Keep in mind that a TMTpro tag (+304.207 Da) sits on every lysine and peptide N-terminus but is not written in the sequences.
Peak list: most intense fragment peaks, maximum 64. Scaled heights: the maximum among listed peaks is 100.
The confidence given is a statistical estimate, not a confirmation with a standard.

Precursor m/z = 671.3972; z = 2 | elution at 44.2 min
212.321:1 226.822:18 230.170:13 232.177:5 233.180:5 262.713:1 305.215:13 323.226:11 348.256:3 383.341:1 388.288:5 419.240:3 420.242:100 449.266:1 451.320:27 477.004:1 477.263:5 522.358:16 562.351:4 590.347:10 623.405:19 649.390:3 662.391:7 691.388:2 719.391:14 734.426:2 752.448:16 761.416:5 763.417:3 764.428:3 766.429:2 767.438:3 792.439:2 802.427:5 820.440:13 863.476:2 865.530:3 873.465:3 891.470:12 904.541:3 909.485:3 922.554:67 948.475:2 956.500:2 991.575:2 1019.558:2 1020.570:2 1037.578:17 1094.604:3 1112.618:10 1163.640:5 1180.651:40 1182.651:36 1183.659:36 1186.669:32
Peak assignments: 420.242 b1, 922.554 y6, 451.320 y1, 623.405 y3, 522.358 y2, 752.448 y4, 719.391 b4, 820.440 b5, 305.215 cleaved tag, 891.470 b6, 590.347 b3, 662.391 parent-H2O^2, 477.263 b2, 802.427 b5-H2O, 562.351 a3, 865.530 y5, 873.465 b6-H2O, 904.541 y6-H2O, 863.476 a6, 792.439 a5, 449.266 a2
Proposed peptides: {"N[+0.9840]GIETAK": "high"}
Mods: deamidation on N1
Calculated monoisotopic mass: 1340.7797 Da
Explained intensity: 55%
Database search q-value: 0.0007
Neutral mass: 1340.780 Da
Order not fixed by the main ion series: none

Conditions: Proteins were digested with trypsin. Spectrometer: Orbitrap Fusion Lumos.